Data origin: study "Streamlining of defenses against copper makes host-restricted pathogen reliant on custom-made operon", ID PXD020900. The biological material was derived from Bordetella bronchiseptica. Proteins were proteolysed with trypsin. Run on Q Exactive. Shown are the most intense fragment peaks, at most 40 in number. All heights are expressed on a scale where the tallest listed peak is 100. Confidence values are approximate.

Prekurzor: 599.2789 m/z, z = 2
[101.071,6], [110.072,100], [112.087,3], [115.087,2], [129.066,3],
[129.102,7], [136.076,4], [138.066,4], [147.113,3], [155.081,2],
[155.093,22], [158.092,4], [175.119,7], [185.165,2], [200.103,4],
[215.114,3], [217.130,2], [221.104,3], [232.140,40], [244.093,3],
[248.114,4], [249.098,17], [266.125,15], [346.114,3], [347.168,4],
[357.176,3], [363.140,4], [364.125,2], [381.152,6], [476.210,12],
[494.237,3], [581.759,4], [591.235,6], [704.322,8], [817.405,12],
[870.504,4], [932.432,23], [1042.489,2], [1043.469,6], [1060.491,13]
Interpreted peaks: 110.072 imm H, 232.140 y2, 932.432 y8, 249.098 b2-NH3, 266.125 b2, 1060.491 y9, 476.210 y4, 817.405 y7, 704.322 y6, 175.119 y1, 381.152 b3, 591.235 y5, 1043.469 y9-NH3, 101.071 imm Q, 347.168 y3, 158.092 y1-NH3, 248.114 b2-H2O, 363.140 b3-H2O, 494.237 b4, 244.093 internal-QD, 112.087 imm R-NH3, 215.114 y2-NH3, 357.176 internal-QDI, 1042.489 y9-H2O, 364.125 b3-NH3
Proposed peptide: HQDILDEDGR [confident]
Modified residues: none; Precursor error: +0.9 ppm; Backbone bonds with an ion: 9 of 9; Taxon: Bordetella bronchiseptica; Neutral mass: 1196.543 Da; Order not shown by the fragments: none